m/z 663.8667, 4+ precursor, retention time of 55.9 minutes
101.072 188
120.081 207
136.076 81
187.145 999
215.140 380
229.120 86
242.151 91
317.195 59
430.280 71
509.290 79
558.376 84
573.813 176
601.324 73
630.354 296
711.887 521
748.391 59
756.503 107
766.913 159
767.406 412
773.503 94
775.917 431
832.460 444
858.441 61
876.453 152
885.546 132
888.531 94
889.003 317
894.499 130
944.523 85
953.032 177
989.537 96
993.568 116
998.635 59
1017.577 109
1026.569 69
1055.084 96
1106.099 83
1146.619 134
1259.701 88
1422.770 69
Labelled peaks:
  317.195 y3 +AAR
  430.280 y4 +L
  558.376 y5 +K
  773.503 y7 +SK
  888.531 y8 +D
  1017.577 y9 +E
  509.290 y9(2+)
  1146.619 y10 +E
  573.813 y10(2+)
  1259.701 y11 +L
  630.354 y11(2+)
  1422.770 y12 +Y
  711.887 y12(2+)
  775.917 y13(2+) +Q
  832.460 y14(2+) +L
  889.003 y15(2+) +L
  953.032 y16(2+) +Q
  1026.569 y17(2+) +F
  1055.084 y18(2+) +G
  215.140 b2 +TL
  601.324 b6
  748.391 b7 +F
  876.453 b8 +Q
  989.537 b9 +L
  766.913 y13-H2O(2+)
  767.406 y13-NH3(2+)
  944.523 y16-NH3(2+)
  858.441 b8-H2O
  187.145 a2
  229.120 internal LD
  242.151 internal QL
  101.072 Imm-Q
  120.081 Imm-F
  136.076 Imm-Y
Best hit: TLLDTGFQLLQYLEEDSKKLAAR, probability 99%
Modifications: none
Formula: C119H194N30O38
Theoretical neutral mass: 2651.4170 Da
Matched intensity: 91%
Bonds covered: 16 of 22
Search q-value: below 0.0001
Measured neutral mass: 2651.438 Da
Further peaks fit a co-eluting peptide: TPVGLISPEVLEALNLVVK/3 at m/z 664.40, with y7 756.503, y8 885.546, b9 894.499, b10 993.568, y9 998.635

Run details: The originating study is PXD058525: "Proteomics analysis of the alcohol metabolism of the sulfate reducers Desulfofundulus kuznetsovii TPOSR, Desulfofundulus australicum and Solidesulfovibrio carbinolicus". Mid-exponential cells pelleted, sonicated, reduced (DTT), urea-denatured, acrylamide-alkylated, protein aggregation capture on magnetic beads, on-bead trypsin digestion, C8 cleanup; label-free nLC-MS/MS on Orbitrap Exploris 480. The sample: material: cells; genotype: wild type; treatment: electron donor: methanol; dose: 20 mM; medium: sulfate basal medium with cobalt and vitamin B12; time: mid-exponential phase. Cleavage enzyme: trypsin. Instrument = Orbitrap Exploris 480; fragmentation = HCD.